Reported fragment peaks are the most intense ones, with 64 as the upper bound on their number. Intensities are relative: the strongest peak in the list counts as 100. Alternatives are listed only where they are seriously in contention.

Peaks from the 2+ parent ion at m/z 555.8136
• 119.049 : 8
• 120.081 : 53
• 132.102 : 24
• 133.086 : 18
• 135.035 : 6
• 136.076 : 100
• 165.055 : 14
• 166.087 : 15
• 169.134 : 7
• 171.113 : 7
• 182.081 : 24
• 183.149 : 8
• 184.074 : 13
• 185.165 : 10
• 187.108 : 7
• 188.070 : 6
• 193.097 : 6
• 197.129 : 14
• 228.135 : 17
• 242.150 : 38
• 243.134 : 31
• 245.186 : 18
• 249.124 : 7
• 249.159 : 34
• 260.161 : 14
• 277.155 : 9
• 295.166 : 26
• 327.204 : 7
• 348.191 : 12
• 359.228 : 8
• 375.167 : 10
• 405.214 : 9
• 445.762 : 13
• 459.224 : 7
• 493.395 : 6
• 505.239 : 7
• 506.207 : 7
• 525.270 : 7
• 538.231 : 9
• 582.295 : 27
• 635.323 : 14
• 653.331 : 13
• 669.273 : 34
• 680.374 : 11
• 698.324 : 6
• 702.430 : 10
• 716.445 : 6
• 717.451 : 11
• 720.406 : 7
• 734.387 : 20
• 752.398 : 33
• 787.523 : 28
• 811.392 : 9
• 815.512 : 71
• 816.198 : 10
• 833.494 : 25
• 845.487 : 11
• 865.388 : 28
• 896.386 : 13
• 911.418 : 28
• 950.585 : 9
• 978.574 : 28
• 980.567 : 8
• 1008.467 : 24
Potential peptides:
#1 LYQTFVVQL - 0.99
Mods: none; Theoretical neutral mass: 1109.6121 Da; Precursor mass error: +0.5 ppm; Explained intensity: 37%; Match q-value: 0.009; Source protein: Cytokine receptor common subunit gamma (IL2RG, P31785); Observed mass: 1109.613 Da; Order not fixed by the main ion series: L1-Y2, T4-F5
Fragment annotation:
- 136.076: imm. Y
- 120.081: imm. F
- 242.150: y2-H2O
- 249.159: a2
- 752.398: b6
- 243.134: y2-NH3
- 132.102: y1
- 734.387: b6-H2O
- 635.323: b5-H2O
- 260.161: y2
- 653.331: b5
- 348.191: TFV internal
- 277.155: b2
- 405.214: b3
- 359.228: y3
- 327.204: VVQ internal

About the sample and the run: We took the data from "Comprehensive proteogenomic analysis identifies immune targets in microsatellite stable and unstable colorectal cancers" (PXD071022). The sample was obtained from Homo sapiens. Experimental condition: material: primary tumor tissue (large intestine); clinical group: colorectal adenocarcinoma; extract: HLA class I peptides (W6/32 immunoprecipitation). Take into account that no protease digestion was applied to these peptides. Data acquired on Orbitrap Ascend.